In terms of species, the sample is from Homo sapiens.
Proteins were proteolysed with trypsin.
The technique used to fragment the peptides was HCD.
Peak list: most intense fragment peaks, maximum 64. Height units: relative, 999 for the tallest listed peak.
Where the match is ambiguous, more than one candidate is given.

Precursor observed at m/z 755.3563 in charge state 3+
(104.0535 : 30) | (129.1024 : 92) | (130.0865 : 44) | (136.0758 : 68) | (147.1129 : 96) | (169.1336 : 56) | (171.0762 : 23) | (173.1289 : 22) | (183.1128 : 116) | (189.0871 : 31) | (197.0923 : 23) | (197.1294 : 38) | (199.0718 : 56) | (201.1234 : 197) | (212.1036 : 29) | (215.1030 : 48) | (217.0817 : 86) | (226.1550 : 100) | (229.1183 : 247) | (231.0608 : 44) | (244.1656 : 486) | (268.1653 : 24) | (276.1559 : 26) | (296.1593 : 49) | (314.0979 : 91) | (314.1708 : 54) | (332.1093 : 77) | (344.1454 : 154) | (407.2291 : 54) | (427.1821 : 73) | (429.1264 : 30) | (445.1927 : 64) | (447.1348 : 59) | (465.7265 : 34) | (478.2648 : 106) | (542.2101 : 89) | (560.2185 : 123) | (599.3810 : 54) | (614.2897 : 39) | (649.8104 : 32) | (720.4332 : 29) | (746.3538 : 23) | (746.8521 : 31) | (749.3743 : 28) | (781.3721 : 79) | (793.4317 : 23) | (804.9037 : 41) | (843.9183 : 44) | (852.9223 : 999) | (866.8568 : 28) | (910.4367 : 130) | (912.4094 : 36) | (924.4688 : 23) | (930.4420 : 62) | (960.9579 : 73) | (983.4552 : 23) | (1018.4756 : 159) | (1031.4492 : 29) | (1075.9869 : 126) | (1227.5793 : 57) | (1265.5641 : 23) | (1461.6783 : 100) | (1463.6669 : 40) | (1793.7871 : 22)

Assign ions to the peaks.
- 852.9223: y(17)^2
- 244.1656: y(2)
- 229.1183: b(2)
- 201.1234: a(2)
- 1018.4756: y(20)^2
- 344.1454: b(3)
- 910.4367: y(18)^2
- 1075.9869: y(21)^2
- 560.2185: b(5)
- 478.2648: y(4)
- 226.1550: y(2)-H2O
- 147.1129: y(1)
- 129.1024: y(1)-H2O
- 314.0979: DDT-H2O internal
- 542.2101: b(5)-H2O
- 217.0817: DT internal
- 781.3721: y(7)
- 332.1093: DDT internal
- 427.1821: b(4)-H2O
- 960.9579: y(19)^2
- 136.0758: imm Y
- 445.1927: b(4)
- 447.1348: DDTD internal
- 169.1336: PV-CO internal
- 199.0718: DT-H2O internal
- 407.2291: y(3)
- 130.0865: y(1)-NH3
- 231.0608: DD internal
- 843.9183: y(17)-H2O^2
- 197.1294: PV internal
- 912.4094: y(8)
- 746.8521: y(15)-NH3^2 M+1
- 189.0871: ST internal
- 104.0535: imm M
- 746.3538: y(15)-NH3^2
- 983.4552: y(9)
- 171.0762: ST-H2O internal

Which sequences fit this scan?
LDDTDPVPRGAGSAMSTDAYPK
Match confidence: firm, 99%